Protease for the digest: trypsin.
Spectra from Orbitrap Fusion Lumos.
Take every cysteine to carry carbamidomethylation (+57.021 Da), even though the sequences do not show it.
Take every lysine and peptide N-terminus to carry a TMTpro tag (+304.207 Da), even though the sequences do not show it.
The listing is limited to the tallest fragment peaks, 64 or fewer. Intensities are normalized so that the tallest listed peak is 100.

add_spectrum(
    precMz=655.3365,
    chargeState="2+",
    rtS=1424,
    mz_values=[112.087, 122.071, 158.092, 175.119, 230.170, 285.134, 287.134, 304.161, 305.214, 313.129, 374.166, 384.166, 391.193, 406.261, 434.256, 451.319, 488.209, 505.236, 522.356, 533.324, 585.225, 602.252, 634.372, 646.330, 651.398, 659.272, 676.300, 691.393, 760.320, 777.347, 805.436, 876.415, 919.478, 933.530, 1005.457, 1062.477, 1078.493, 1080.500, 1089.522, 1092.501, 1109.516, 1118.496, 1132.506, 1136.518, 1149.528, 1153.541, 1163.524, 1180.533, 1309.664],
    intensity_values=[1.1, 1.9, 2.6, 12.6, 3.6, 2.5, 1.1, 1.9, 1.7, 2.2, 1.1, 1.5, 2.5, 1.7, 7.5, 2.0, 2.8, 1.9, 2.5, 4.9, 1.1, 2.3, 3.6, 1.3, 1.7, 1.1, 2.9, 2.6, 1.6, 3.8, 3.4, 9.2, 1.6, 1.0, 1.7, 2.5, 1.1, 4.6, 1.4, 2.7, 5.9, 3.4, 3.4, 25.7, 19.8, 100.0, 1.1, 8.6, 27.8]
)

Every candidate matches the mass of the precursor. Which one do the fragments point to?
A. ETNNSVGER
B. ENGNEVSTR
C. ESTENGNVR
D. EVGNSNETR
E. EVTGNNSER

It's E: EVTGNNSER. Matched b and y ions per candidate: 4 for A, 3 for B, 3 for C, 5 for D and 13 for E.

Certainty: high
Marked peaks: 112.087 is immonium R-NH3, 158.092 is y1-NH3+, 175.119 is y1+, 287.134 is y2-NH3+, 304.161 is y2+, 305.214 is tag ion, 374.166 is y3-NH3+, 391.193 is y3+, 406.261 is a1+, 434.256 is b1+, 488.209 is y4-NH3+, 505.236 is y4+, 533.324 is b2+, 602.252 is y5-NH3+, 634.372 is b3+, 646.330 is precursor-H2O++, 659.272 is y6-NH3+, 676.300 is y6+, 691.393 is b4+, 760.320 is y7-NH3+, 777.347 is y7+, 805.436 is b5+, 876.415 is y8+, 919.478 is b6+, 1309.664 is precursor+